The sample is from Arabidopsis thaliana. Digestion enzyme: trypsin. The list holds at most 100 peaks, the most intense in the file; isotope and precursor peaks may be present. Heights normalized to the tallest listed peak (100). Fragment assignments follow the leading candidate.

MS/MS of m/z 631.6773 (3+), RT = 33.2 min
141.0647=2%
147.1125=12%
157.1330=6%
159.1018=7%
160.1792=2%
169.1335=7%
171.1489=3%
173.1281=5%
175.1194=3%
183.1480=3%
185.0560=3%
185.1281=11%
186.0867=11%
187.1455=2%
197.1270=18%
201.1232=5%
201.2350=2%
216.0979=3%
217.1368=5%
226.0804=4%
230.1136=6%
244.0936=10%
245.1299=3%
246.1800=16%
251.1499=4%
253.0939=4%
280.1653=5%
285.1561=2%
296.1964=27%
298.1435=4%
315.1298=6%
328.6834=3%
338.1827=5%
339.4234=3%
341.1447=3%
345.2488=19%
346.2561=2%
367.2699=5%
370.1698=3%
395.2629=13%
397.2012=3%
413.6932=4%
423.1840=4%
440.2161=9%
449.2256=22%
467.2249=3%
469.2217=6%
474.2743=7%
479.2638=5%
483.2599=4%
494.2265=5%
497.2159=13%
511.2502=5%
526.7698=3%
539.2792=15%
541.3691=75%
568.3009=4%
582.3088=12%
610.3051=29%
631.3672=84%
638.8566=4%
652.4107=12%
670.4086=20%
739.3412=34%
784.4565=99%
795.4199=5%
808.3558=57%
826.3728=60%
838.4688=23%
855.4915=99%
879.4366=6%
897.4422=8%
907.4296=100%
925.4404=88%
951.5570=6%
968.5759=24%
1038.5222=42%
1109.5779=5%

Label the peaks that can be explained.
- 147.1125: y1
- 246.1800: y2
- 345.2488: y3
- 173.1281: y3++
- 541.3691: y5
- 670.4086: y6
- 784.4565: y7
- 855.4915: y8
- 968.5759: y9
- 245.1299: b2
- 497.2159: b4
- 610.3051: b5
- 739.3412: b6
- 370.1698: b6++
- 826.3728: b7
- 413.6932: b7++
- 925.4404: b8
- 1038.5222: b9
- 838.4688: y8-NH3
- 951.5570: y9-NH3
- 808.3558: b7-H2O
- 907.4296: b8-H2O
- 217.1368: a2
- 469.2217: a4
- 582.3088: a5
- 897.4422: a8
- 157.1330: internal LA-CO
- 169.1335: internal PV-CO
- 185.1281: internal LA
- 186.0867: internal AN
- 197.1270: internal PV
- 216.0979: internal NE-CO
- 226.0804: internal NE-H2O
- 244.0936: internal NE
- 251.1499: internal HL
- 253.0939: internal DH
- 296.1964: internal PVV
- 315.1298: internal ANE
- 341.1447: internal NEP
- 395.2629: internal PVVV
- 440.2161: internal NEPV
- 467.2249: internal HLES

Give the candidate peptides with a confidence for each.
MLDHLESVLANEPVVVK
Confidence in the match: 99%

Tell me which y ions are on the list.
y1, y2, y3, y5, y6, y7, y8 and y9.

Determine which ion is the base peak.
m/z 907.4296, ion b8-H2O, the first 8 residues (MLDHLESV), charge 1+ after loss of water.

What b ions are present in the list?
b2, b4, b5, b6, b7, b8 and b9.